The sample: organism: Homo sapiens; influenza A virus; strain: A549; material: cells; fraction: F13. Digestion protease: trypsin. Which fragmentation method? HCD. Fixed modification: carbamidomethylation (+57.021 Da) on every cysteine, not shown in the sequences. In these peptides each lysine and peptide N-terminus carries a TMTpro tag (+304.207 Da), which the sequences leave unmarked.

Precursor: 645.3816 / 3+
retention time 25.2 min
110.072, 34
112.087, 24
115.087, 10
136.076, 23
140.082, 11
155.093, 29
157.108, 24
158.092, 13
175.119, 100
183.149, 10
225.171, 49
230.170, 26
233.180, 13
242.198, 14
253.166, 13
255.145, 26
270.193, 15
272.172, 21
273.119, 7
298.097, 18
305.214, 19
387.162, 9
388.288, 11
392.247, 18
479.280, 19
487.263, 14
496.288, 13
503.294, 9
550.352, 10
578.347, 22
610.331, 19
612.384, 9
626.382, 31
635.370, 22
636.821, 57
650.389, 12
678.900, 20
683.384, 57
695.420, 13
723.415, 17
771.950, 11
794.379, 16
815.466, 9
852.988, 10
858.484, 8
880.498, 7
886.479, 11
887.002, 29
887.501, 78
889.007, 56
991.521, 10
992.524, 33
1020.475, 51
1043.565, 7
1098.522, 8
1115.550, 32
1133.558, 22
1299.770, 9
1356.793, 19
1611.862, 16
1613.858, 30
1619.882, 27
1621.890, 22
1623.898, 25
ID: SSVGPSKPVSQPR
Est. probability: 99%
Not ruled out: n/a
Explained intensity: 34% | Backbone bonds with an ion: 8 of 12 | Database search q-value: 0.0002 | Protein: Spindlin-1 (SPIN1, Q9Y657) | Residues: 38-50 | Taxon: Homo sapiens | Measured neutral mass: 1933.123 Da | Residues the ladder does not order: P5-K7, P8-V9, S10-Q11
Explained peaks:
imm. R-NH3: 112.087
y1-H2O: 157.108
y1-NH3: 158.092
y1: 175.119
y2-NH3: 255.145
y2: 272.172
cleaved tag: 305.214
b1: 392.247
b2: 479.280
y4: 487.263
a3: 550.352
b3: 578.347
b7²⁺: 626.382
b4: 635.370
y9²⁺: 650.389
y10²⁺: 678.900
y6: 683.384
y12²⁺: 771.950
y9: 1299.770
y10: 1356.793